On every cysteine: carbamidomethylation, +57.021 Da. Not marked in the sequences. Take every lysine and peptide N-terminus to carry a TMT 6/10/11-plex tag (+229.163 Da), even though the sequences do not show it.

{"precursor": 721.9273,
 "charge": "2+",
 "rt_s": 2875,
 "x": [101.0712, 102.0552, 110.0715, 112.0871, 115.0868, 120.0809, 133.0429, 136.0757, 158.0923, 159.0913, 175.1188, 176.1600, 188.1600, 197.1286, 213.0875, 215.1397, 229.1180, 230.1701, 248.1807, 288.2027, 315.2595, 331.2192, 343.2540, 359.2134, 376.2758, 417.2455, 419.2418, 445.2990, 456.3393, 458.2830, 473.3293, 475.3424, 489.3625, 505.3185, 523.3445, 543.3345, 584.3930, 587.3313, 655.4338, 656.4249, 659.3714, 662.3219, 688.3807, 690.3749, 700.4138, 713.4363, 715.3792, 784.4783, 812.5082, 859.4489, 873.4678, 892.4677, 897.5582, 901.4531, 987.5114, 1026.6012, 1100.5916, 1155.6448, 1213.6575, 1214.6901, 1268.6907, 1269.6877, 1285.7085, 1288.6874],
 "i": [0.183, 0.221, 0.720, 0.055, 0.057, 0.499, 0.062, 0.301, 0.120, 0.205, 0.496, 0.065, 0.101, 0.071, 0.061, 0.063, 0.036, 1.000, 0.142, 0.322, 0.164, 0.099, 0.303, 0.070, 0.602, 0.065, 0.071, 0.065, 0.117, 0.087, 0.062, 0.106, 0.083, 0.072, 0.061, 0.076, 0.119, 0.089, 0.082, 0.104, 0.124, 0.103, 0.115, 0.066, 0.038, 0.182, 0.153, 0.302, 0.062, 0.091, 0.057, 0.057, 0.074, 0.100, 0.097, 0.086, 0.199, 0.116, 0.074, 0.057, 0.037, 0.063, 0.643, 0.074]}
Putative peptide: LLQAEIEELR 50%; alternatively LLQAELEELR 50%
The I/L forms fit the peaks equally well.
Measured neutral mass: 1441.840 Da
Assigned peaks (top candidate): 101.0712 -> Imm-Q, 102.0552 -> Imm-E, 112.0871 -> Imm-R-NH3, 158.0923 -> y1-NH3, 175.1188 -> y1, 230.1701 -> tag ion, 288.2027 -> y2, 315.2595 -> a1, 343.2540 -> b1, 417.2455 -> y3, 456.3393 -> b2, 584.3930 -> b3, 655.4338 -> b4, 659.3714 -> y5, 784.4783 -> b5, 859.4489 -> y7, 897.5582 -> b6, 987.5114 -> y8, 1026.6012 -> b7, 1100.5916 -> y9, 1155.6448 -> b8

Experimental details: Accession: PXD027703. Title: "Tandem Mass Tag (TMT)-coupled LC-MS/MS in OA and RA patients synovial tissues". Origin (species): Homo sapiens. Recorded for this sample: run type: fraction series; material: synovial tissue; mixed groups: rheumatoid arthritis pools and osteoarthritis pools; extract: high pH reversed-phase peptide fraction. The protein sample was treated with trypsin for digestion. How were the spectra acquired? On Q Exactive, using HCD.